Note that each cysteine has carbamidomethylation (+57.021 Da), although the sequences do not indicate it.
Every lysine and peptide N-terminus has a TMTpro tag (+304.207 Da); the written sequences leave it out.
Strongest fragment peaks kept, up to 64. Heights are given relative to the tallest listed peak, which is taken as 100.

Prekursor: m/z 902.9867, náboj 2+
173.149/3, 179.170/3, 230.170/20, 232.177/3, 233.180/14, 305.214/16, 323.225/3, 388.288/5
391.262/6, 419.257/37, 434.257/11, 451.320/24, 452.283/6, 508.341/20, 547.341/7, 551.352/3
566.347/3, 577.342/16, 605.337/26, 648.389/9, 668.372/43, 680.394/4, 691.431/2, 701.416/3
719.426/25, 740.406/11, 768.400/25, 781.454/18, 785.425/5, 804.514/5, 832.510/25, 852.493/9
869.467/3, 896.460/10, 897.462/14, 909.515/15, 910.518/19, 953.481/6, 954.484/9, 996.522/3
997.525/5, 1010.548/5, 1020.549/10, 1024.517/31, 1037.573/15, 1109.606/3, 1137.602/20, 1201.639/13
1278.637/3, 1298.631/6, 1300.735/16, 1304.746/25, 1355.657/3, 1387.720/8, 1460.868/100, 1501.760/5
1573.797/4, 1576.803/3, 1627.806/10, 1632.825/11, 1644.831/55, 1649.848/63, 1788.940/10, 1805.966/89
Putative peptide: NWYQGAICGK (very strong)
Mods: only the fixed ones; Molecular formula: C69[13C]14H127N17[15N]4O21S; Calculated mass: 1803.9587 Da; Mass error: +0.1 ppm; Share of listed intensity explained: 36%; Protein's organism: Python bivittatus
Identified fragments: [(668.37, "y3"), (419.26, "b1"), (1024.52, "b6"), (605.34, "b2"), (768.40, "b3"), (451.32, "y1"), (1137.60, "b7"), (508.34, "y2"), (781.45, "y4"), (305.21, "intact tag"), (577.34, "a2"), (909.52, "y6"), (1037.57, "y7"), (740.41, "a3"), (896.46, "b4"), (1020.55, "y7-NH3"), (852.49, "y5"), (953.48, "b5"), (391.26, "a1"), (1109.61, "a7"), (996.52, "a6")]

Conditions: Sample organism: Python bivittatus. Sample details: material: heart ventricle tissue; mixed: pooled feeding timepoints (TMT multiplex). Digestion was done with trypsin. The spectra were recorded on Q Exactive HF-X. Charge deconvolution was applied to those fragments whose charge was readable.